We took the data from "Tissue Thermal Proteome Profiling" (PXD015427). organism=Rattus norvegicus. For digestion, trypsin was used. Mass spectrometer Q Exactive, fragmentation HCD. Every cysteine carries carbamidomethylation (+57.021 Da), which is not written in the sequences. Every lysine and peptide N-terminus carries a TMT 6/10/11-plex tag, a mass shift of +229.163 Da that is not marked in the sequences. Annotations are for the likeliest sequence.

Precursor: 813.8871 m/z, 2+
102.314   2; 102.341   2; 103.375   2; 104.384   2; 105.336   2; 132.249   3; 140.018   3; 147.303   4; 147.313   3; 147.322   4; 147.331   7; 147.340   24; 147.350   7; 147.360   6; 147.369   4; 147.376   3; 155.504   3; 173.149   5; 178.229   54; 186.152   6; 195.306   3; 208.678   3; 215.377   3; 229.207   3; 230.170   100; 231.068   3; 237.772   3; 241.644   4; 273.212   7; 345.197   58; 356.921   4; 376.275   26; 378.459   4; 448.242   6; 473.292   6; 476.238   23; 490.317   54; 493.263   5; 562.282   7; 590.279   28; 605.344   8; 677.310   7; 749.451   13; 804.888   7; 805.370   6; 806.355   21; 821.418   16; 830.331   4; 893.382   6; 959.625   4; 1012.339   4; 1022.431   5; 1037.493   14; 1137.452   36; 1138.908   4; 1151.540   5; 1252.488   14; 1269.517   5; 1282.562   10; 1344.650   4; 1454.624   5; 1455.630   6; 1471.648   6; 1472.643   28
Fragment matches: tag ion 230.170 | b1 345.197 | y2 490.317 | b8 1137.452 | b3 590.279 | y1 376.275 | b2 476.238 | b5 806.355 | y5 821.418 | y7 1037.493 | y3 605.344 | b4 677.310 | p-H2O^2 804.888 | a3 562.282 | b6 893.382 | y2-NH3 473.292 | a2 448.242 | p-NH3^2 805.370 | b7 1022.431 | y8 1151.540
Proposed peptide: DMNSESEDNK, 99%
Modifications: only the fixed ones | Molecular formula: C59[13C]8H109N15[15N]2O27S | Calculated mass: 1625.7609 Da | Error: -0.7 ppm | Explained intensity: 59% | Bonds covered: 9 of 9 | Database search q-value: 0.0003 | Taxon: Rattus norvegicus | Precursor neutral mass: 1625.760 Da